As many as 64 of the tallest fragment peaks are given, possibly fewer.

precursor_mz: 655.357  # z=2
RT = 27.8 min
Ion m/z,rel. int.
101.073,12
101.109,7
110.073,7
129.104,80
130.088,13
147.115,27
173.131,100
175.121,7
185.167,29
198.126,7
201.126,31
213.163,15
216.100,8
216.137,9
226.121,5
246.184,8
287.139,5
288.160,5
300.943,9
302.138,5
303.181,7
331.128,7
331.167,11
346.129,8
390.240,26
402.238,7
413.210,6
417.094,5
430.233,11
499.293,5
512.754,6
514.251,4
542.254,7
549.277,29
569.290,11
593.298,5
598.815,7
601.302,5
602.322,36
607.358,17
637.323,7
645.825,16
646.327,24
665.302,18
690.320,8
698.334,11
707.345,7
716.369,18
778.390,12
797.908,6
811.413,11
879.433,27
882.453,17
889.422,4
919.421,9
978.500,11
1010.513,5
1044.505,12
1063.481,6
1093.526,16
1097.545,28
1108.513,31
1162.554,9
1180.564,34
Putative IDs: {"IVSQAIEHEQR": "99%"}
Mods: none; Elemental formula: C55H92N18O19; Share of listed intensity explained: 21%; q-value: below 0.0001; Observed mass: 1308.699 Da; Order not fixed by the main ion series: H8-E9
Peak assignments:
- Q immonium, 101.073
- H immonium, 110.073
- y1, 175.121
- a2, 185.167
- b2, 213.163
- y2, 303.181
- b5, 499.293
- y9(2+), 549.277
- y4, 569.290
- y10(2+), 598.815
- y5, 698.334
- y6, 811.413
- y7, 882.453
- y8, 1010.513
- y9, 1097.545
Likely co-fragmented peptide: KSDVYNPDGSVK, charge 2, m/z 654.83; its peaks: y1 147.115, b2 216.137, y2 246.184, b3 331.167, y4 390.240, b4 430.233, b5 593.298, y6 602.322, b6 707.345, y7 716.369, y8 879.433, b8 919.421, y9 978.500, b10 1063.481, y10 1093.526, b11 1162.554, y11 1180.564

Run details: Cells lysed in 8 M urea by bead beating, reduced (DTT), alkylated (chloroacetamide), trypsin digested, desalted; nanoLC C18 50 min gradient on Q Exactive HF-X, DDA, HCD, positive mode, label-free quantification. Recorded for this sample: material: bacterial cells; medium: meat simulation medium; time: exponential growth phase. The enzyme used for digestion was trypsin. Setup: Q Exactive HF-X, HCD.